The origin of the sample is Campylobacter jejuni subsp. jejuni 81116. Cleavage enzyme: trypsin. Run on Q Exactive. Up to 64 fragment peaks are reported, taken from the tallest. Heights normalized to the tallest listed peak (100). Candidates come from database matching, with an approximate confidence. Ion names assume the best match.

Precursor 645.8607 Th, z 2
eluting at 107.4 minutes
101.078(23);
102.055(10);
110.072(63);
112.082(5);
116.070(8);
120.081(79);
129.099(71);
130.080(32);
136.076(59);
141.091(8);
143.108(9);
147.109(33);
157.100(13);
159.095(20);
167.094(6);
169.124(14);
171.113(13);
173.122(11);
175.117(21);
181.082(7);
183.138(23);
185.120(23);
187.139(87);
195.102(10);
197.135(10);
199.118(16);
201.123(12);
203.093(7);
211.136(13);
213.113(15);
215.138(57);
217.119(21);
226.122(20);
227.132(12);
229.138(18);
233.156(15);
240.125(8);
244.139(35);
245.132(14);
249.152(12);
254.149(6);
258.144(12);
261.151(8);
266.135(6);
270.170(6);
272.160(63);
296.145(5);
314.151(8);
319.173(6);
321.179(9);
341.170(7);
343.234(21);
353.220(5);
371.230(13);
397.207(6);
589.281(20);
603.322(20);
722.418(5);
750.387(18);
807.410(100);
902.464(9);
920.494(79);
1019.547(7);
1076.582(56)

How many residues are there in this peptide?
A total of 13 residues.

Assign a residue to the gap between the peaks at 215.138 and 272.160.
Measured gap 57.022 versus residue mass 57.021: a match to glycine (G).

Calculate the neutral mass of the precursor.
1289.707 Da, the result of (m/z minus 1.00728) times 2.

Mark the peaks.
175.117 -> y1 +R | 319.173 -> y3 +GS | 603.322 -> y6 +GNI | 750.387 -> y7 +F | 807.410 -> y8 +G | 920.494 -> y9 +I | 1019.547 -> y10 +V | 1076.582 -> y11 +G | 215.138 -> b2 +TL | 272.160 -> b3 +G | 371.230 -> b4 +V | 244.139 -> y2-H2O | 254.149 -> b3-H2O | 353.220 -> b4-H2O | 343.234 -> a4 | 258.144 -> int. IGS | 120.081 -> Imm-F

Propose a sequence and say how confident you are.
TLGVIGFGNIGSR - 99%

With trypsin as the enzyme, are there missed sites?
No.